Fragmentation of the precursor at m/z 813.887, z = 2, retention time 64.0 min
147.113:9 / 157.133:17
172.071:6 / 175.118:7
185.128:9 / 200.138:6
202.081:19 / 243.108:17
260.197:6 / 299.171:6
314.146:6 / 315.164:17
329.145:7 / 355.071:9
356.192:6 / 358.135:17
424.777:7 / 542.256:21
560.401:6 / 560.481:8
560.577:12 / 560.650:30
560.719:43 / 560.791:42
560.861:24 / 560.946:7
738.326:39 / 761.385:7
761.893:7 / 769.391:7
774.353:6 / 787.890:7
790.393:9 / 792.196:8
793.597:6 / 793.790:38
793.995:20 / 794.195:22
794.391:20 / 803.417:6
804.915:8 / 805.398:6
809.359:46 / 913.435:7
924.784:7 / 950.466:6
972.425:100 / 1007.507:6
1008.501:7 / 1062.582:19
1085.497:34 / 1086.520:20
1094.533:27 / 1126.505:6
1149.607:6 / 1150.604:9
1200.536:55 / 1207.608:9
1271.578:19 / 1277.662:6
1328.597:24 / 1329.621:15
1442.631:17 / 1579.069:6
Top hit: ALNGADIYAGC[Carbamidomethyl]C[Carbamidomethyl]TLK (high)
Calculated mass: 1625.7542 Da
Share of listed intensity explained: 40%
Bonds covered: 10 of 14
Protein match: Heterogeneous nuclear ribonucleoprotein L-like (HNRNPLL, Q8WVV9)
Residues: 224-238
Protein's organism: Homo sapiens
Precursor neutral mass: 1625.759 Da
Order not fixed by the main ion series: A1-L2, G10-T13
Peak annotations:
y1+	147.113
y2+	260.197
y6+	738.326
y7+	809.359
y8+	972.425
y10+	1200.536
y11+	1271.578
y12+	1328.597
y13+	1442.631
b2+	185.128
b3+	299.171
b4+	356.192
b6+	542.256
a2+	157.133
NGA internal	243.108
NGAD internal	358.135

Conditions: The sample was taken from Homo sapiens. Conditions of this sample: strain: NB4; material: cells; medium: RPMI-1640; method: label-free nanoLC-MS/MS, Q Exactive, Top10 HCD. Fragmentation by HCD.